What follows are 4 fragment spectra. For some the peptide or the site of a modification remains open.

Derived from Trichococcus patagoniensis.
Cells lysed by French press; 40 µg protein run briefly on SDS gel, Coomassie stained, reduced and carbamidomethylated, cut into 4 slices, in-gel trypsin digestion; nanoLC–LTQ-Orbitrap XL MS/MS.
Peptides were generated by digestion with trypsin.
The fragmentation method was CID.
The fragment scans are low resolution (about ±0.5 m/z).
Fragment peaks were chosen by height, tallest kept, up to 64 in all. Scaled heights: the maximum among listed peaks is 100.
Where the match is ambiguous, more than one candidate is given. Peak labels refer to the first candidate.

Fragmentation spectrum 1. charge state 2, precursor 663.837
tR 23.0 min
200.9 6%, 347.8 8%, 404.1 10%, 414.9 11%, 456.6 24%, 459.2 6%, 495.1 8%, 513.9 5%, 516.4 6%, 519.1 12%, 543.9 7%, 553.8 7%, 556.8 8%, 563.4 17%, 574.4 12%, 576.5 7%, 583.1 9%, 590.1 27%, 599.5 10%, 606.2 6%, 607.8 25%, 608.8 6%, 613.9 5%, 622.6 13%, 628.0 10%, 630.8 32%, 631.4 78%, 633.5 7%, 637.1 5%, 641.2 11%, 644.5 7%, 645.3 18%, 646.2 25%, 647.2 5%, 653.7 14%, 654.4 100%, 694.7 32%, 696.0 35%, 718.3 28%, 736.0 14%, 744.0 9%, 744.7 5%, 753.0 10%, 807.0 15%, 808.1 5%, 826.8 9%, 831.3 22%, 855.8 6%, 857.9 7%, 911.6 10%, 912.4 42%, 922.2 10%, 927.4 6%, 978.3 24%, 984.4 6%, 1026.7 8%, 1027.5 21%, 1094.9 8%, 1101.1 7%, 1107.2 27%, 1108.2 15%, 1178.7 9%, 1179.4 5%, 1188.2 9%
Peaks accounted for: 459.2 y_5, 574.4 y_6 +N(+0.98), 631.4 y_7 +G, 912.4 y_10 +PAL, 456.6 y_10++, 1027.5 y_11 +D, 200.9 b_2 +AE, 414.9 b_4 +VD, 583.1 b_6 +PA, 654.4 precursor-H2O++
Best match: AEVDPALGN(+0.98)GGLGR (98%)
Formula: C55H91N17O21
Source protein: Alpha-1,4 glucan phosphorylase (C8U37_105122, A0A2T5IN29)
Precursor neutral mass: 1325.659 Da

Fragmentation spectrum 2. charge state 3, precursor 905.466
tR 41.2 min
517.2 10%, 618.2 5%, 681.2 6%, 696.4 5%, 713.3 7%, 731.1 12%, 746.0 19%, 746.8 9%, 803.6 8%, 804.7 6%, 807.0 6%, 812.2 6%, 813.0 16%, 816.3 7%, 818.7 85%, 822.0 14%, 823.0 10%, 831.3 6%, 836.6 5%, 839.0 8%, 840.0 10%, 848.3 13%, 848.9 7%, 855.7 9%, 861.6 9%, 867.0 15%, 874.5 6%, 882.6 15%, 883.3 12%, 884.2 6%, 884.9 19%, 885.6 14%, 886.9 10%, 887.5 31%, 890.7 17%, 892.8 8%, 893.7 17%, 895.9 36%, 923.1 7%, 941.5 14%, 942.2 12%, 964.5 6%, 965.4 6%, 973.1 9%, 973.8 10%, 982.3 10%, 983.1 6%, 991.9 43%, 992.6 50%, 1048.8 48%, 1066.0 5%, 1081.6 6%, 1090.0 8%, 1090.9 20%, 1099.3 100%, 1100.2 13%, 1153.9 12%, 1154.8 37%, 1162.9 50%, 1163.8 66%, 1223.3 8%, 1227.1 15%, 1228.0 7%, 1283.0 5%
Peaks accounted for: 964.5 y_9, 696.4 y_13++, 746.0 y_14++ +V, 803.6 y_15++ +D, 884.9 y_16++ +Y, 941.5 y_17++ +I, 991.9 y_18++ +T, 1048.8 y_19++ +I, 1099.3 y_20++ +T, 1162.9 y_21++ +Q, 818.7 y_22+++ +K, 861.6 y_23+++ +E, 517.2 b_4, 618.2 b_5 +T, 840.0 b_14++, 982.3 b_17++ +ANV, 713.3 b_6-H2O, 973.1 b_17-H2O++, 1090.9 b_19++ or y_20-NH3++
Best match: MEKQTITIYDVAREANVSMATVSR with an M+1 precursor (99%)
Formula: C114H193N33O39S2
Source protein: Catabolite control protein A (C8U37_109115, A0A2T5IKK2)
Precursor neutral mass: 2713.376 Da (M+1 peak)

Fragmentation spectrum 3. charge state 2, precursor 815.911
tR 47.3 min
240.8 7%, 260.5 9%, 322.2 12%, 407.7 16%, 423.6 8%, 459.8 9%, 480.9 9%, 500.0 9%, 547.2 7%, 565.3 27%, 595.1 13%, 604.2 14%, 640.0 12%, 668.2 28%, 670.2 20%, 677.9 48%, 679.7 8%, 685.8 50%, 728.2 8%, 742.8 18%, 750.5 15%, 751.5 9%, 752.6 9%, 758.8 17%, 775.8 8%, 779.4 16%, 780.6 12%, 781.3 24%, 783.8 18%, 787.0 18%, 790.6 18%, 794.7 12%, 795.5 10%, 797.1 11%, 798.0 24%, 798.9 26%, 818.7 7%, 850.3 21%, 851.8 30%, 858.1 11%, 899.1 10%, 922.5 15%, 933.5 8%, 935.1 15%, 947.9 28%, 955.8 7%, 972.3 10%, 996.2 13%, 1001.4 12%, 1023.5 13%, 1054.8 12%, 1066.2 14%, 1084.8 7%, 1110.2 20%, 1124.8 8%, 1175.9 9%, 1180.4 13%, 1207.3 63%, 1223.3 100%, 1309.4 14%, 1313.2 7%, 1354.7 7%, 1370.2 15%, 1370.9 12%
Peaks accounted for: 322.2 y_2 +FR, 565.3 y_4 +NE, 677.9 y_5 +L, 779.4 y_6 +T, 850.3 y_7 +A, 1223.3 y_10 +PM(+31.99)I, 685.8 y_11++ +F, 668.2 b_5, 781.3 b_6 +I, 1066.2 b_9 +ATL, 1180.4 b_10 +N, 1309.4 b_11 +E, 547.2 y_4-H2O
Best match: IM(+15.99)FPM(+31.99)IATLNEFR (90%)
Formula: C73H115N17O21S2
Source protein: Phosphoenolpyruvate-protein phosphotransferase (C8U37_10192, A0A2T5IR09)
Precursor neutral mass: 1629.807 Da

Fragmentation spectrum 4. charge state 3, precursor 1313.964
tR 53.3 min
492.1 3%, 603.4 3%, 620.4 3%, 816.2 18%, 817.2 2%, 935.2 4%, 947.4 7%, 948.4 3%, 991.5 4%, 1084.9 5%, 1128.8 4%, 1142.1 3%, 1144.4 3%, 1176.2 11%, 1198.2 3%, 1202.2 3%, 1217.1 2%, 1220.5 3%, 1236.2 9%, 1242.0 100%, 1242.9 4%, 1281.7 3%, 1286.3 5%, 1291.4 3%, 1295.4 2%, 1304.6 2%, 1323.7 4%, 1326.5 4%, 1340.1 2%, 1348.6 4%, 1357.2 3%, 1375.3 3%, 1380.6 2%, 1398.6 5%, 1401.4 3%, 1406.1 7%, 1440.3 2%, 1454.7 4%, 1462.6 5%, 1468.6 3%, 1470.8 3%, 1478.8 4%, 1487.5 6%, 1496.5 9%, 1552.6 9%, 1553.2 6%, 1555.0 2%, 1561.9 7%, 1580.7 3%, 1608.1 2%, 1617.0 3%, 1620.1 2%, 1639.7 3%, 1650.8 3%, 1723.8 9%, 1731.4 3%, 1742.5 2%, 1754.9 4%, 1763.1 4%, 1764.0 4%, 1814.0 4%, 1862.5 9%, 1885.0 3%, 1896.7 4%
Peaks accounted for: 620.4 y_6, 816.2 y_8 +PV, 947.4 y_9 +M, 1291.4 y_23++, 1348.6 y_25++ +GG, 1406.1 y_26++ +N(+0.98), 1462.6 y_27++ +I, 1176.2 y_32+++, 1862.5 y_34++ +PT, 1242.0 y_34+++, 1440.3 b_26++, 1496.5 b_27++ +I, 1236.2 b_23++ or y_34-H2O+++, 817.2 y_8 iso1, 948.4 y_9 iso1
Best match: TLPTPMM(+15.99)NIIN(+0.98)GGSHADNSIDFQEFMIMPVGAPTFK with an M+1 precursor (45%); else TLPTPMM(+15.99)NIINGGSHADNSIDFQEFMIMPVGAPTFK with an M+2 precursor (20%); else TLPTPM(+15.99)MNIINGGSHADNSIDFQEFMIMPVGAPTFK with an M+2 precursor (20%); else anything else (15%)
Source protein: Enolase (eno, A0A2T5IN80)
Precursor neutral mass: 3938.870 Da (M+1 peak)